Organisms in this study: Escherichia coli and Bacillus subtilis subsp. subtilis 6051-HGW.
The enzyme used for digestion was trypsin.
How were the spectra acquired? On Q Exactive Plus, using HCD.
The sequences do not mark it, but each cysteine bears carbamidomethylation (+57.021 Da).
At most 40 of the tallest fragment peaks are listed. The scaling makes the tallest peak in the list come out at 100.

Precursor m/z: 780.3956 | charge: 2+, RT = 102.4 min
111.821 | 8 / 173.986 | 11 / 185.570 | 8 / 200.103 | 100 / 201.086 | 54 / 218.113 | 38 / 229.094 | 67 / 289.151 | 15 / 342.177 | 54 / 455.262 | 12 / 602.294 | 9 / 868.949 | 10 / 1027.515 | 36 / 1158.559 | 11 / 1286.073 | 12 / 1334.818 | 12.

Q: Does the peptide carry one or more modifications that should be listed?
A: No, none.

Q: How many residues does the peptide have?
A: Number of residues: 15.

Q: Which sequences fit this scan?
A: NNILSQASQAMLAQA (confident)

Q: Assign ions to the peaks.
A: 200.103 y2-H2O | 229.094 b2 | 201.086 y2-NH3 | 342.177 b3 | 218.113 y2 | 1027.515 b10 | 289.151 y3 | 455.262 b4 | 1158.559 b11

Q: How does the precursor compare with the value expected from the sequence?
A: m/z calculated: 780.3959. Resulting error: -0.4 ppm.